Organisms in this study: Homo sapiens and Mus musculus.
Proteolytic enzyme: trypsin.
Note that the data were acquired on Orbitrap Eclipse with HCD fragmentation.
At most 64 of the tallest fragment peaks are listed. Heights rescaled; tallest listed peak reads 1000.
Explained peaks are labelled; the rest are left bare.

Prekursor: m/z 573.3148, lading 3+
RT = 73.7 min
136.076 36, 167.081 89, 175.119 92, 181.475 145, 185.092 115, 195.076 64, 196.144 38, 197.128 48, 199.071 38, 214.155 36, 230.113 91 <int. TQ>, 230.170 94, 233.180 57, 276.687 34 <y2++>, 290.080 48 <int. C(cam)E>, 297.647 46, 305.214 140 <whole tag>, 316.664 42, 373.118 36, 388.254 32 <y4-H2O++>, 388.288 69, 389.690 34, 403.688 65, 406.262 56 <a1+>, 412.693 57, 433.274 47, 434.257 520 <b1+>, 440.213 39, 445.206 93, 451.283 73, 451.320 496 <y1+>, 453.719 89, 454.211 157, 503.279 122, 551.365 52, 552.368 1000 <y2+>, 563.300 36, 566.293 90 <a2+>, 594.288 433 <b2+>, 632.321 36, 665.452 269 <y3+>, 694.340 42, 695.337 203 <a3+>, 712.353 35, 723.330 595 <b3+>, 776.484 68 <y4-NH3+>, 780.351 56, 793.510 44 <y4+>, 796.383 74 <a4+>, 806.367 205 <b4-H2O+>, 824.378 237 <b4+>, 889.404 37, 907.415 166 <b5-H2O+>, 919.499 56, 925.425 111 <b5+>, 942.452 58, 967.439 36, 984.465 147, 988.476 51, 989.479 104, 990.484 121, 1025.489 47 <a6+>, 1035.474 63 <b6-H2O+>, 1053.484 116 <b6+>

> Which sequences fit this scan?
(tmtpro)-EC(cam)ETTQITK(tmtpro) (0.99)

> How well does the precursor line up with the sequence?
Error in ppm: +0.7 (calculated m/z 573.3144).

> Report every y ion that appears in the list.
y1, y2, y3 and y4.